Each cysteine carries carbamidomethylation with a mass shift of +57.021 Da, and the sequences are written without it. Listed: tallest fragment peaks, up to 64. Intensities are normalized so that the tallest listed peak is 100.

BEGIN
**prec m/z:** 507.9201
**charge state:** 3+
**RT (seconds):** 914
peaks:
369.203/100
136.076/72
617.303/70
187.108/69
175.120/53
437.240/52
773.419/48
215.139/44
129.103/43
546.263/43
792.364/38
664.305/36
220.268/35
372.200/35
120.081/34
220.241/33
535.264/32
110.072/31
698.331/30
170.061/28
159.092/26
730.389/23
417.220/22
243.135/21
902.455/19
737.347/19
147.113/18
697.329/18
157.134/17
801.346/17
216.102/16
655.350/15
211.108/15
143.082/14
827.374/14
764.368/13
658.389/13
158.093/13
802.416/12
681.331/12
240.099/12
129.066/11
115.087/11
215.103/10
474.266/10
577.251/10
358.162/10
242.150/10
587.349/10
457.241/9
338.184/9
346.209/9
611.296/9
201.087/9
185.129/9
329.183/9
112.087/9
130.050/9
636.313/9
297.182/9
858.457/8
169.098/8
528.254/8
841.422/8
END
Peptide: RSQYEQLAEQNR
Reliability: confident, 99%
Calculated monoisotopic mass: 1520.7332 Da; Backbone bonds with an ion: 8 of 11; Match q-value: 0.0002; Taxon: Homo sapiens; Measured neutral mass: 1520.738 Da; Termini: one end was not made by the enzyme; Residues whose order the peaks leave open: R1-Q3, Q10-N11
Ions assigned: 112.087 imm. R-NH3, 136.076 imm. Y, 158.093 y1-NH3, 175.120 y1, 372.200 b3, 417.220 y3, 528.254 y4-H2O, 535.264 b4, 546.263 y4, 617.303 y5, 636.313 a5, 664.305 b5, 730.389 y6, 764.368 a6, 792.364 b6, 841.422 y7-NH3, 858.457 y7

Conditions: The material is from Toxoplasma gondii RH. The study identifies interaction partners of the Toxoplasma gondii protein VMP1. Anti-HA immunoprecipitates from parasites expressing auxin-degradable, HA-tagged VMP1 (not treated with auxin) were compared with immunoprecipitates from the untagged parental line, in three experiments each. Sample conditions: strain: RH TIR1; material: tachyzoites grown in human foreskin fibroblasts; genotype: parental (RHTIR1); treatment: no auxin (IAA); time: 48 h post-infection; extract: anti-HA immunoprecipitate. Protease for the digest: trypsin. Mass spectrometer Q Exactive HF, fragmentation HCD.